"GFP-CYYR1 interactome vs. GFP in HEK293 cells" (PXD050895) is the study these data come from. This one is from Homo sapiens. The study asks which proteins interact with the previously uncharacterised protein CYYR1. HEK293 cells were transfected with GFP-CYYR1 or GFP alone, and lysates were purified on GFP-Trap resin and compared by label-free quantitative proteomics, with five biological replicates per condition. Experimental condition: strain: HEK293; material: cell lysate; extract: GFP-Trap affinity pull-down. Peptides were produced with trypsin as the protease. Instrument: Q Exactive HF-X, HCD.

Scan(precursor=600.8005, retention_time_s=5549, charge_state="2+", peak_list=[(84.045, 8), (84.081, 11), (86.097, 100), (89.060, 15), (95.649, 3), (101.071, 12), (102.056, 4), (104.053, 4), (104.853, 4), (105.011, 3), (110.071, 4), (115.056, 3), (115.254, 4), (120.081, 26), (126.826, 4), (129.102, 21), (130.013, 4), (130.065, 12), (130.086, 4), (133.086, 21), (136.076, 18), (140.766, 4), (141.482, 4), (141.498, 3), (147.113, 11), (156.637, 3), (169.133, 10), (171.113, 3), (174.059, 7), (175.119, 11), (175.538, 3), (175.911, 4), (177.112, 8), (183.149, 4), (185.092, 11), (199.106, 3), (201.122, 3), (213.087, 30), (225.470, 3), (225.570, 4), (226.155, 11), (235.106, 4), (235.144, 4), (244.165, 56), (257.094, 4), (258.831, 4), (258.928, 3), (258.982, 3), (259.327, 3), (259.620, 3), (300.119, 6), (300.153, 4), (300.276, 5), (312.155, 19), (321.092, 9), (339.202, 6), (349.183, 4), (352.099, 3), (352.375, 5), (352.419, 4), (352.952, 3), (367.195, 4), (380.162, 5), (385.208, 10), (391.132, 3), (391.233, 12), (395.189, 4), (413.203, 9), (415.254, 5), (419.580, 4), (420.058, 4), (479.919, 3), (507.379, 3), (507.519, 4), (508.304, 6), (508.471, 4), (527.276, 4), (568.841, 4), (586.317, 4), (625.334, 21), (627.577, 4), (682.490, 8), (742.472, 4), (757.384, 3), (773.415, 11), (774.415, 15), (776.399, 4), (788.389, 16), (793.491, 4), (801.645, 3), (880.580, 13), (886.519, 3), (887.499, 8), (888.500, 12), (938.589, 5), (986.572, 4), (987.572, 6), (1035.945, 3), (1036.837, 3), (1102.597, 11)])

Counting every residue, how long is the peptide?
A total of 10 residues.

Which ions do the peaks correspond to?
- y1, 147.113
- y2, 244.165
- y3, 391.233
- y5, 625.334
- b3, 300.119
- b4, 413.203
- y1-H2O, 129.102
- y1-NH3, 130.086
- y2-H2O, 226.155
- b4-H2O, 395.189
- a1, 84.045
- a4, 385.208
- K-NH3 immonium, 84.081
- L/I immonium, 86.097
- Q immonium, 101.071
- F immonium, 120.081
- Y immonium, 136.076

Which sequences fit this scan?
  (-17.03)-QSTLYSFFPK	secure, 98%